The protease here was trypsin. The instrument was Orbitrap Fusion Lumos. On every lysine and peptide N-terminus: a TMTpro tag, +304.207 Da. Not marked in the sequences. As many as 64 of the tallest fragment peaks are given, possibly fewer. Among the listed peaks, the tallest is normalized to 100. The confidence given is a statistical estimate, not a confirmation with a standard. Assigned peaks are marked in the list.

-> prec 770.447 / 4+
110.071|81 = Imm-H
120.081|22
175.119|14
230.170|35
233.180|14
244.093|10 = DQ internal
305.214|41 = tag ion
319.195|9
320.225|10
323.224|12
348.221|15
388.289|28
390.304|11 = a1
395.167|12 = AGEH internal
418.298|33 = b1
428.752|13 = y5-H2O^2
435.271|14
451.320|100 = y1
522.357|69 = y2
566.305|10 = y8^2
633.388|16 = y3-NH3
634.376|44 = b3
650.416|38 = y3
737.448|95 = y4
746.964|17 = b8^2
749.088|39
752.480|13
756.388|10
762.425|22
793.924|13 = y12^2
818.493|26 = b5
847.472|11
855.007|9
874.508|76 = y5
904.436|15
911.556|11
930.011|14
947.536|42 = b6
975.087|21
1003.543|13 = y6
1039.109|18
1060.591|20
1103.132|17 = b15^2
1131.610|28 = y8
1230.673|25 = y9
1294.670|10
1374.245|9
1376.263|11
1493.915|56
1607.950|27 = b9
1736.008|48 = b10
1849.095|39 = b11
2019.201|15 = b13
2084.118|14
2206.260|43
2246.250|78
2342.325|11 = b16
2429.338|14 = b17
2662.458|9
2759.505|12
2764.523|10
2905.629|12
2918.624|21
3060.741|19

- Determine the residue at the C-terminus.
  Lysine, K.

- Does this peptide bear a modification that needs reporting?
  No.

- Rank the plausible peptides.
  1. LSEIAELKDQLVAGEHSQAK | 99%

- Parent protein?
  Spectrin alpha chain, erythrocytic 1 (Spta1, P08032), residues 1981 to 2000.